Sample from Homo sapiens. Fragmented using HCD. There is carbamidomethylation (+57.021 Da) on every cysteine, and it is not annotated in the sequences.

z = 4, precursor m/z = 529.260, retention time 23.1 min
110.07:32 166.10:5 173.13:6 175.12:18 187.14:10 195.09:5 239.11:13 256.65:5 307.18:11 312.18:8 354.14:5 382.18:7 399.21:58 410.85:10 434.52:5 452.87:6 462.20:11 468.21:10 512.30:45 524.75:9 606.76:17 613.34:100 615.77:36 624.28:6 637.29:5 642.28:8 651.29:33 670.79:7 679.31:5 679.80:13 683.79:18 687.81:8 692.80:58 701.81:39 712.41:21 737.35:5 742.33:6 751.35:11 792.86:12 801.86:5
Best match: HTDGAHERPGGDATVTISHR
Reliability: very strong
Could also be: none
Modified residues: none
Elemental formula: C86H136N32O31
Calculated monoisotopic mass: 2113.0049 Da
Intensity explained: 84%
Bonds covered: 10 of 19
From protein: Bifunctional methylenetetrahydrofolate dehydrogenase/cyclohydrolase, mitochondrial (MTHFD2, P13995)
Protein positions: 214-233
Species: Homo sapiens
Neutral mass: 2113.011 Da
Fragment ions: 110.07: Imm-H, 175.12: y1, 239.11: b2, 256.65: y4++, 307.18: y5++, 312.18: y2, 354.14: b3, 382.18: y3-NH3, 399.21: y3, 410.85: b12+++, 434.52: b13+++, 468.21: b14+++, 512.30: y4, 524.75: parent-H2O++++, 606.76: b12-H2O++, 613.34: y5, 615.77: b12++, 642.28: b13-H2O++, 651.29: b13++, 692.80: b14-H2O++, 701.81: b14++, 712.41: y6, 742.33: b15-H2O++, 751.35: b15++, 792.86: b16-H2O++, 801.86: b16++